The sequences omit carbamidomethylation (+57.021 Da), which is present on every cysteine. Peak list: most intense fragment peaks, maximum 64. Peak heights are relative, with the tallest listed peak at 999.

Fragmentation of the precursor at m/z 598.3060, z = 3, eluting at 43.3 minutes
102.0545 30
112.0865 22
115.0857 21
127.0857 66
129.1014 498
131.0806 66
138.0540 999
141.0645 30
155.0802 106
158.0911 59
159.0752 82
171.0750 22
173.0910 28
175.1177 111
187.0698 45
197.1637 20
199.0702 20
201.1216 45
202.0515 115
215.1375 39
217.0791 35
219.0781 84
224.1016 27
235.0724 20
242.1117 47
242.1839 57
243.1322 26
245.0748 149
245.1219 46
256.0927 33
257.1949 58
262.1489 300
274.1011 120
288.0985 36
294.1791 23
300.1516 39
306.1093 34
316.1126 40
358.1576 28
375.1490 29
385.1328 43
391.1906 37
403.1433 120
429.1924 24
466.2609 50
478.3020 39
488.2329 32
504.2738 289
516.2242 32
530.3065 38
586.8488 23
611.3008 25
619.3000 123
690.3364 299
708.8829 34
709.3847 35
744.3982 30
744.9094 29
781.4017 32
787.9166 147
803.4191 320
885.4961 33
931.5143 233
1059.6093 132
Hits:
- AM(ox)SADEIKKLADLESR 99%
Modified residues: oxidation on M2; Formula: C74H129N21O28S; Theoretical neutral mass: 1791.9037 Da; Intensity explained: 63%; Bond coverage: 13 of 15; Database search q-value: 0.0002; From protein: Large ribosomal subunit protein uL10 (rplJ, P41103); Organism: Streptomyces coelicolor
Explained peaks:
ion	m/z
y1	175.1177
y2	262.1489
y3	391.1906
y4	504.2738
y5	619.3000
y6	690.3364
y7	803.4191
y8	931.5143
y8^2	466.2609
y9	1059.6093
y9^2	530.3065
y10^2	586.8488
y12^2	708.8829
y13^2	744.3982
y14^2	787.9166
b2	219.0781
b3	306.1093
y1-17	158.0911
y2-17	245.1219
b2-64	155.0802
b3-64	242.1117
b3-18	288.0985
int SA-28	131.0806
int SA-18	141.0645
int SA	159.0752
int AD	187.0698
int ES-18	199.0702
int EI-28	215.1375
int ES	217.0791
int M(ox)S	235.0724
int IK	242.1839
int EI	243.1322
int DE	245.0748
int SAD-18	256.0927
int KK	257.1949
int SAD	274.1011
int LAD	300.1516
int ADE	316.1126
int DEI	358.1576
int SADE	403.1433
int ADEI	429.1924
imm E	102.0545
imm R-17	112.0865
y12^2 iso1	709.3847

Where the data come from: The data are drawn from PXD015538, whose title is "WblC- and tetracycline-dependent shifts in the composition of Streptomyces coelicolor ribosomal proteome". Sample: Streptomyces coelicolor A3(2). Recorded for this sample: strain: A3(2); material: 70S ribosome fraction; genotype: wild type; treatment: untreated. The proteins had been digested by trypsin. Tandem mass spectra were obtained on Q Exactive by means of HCD fragmentation.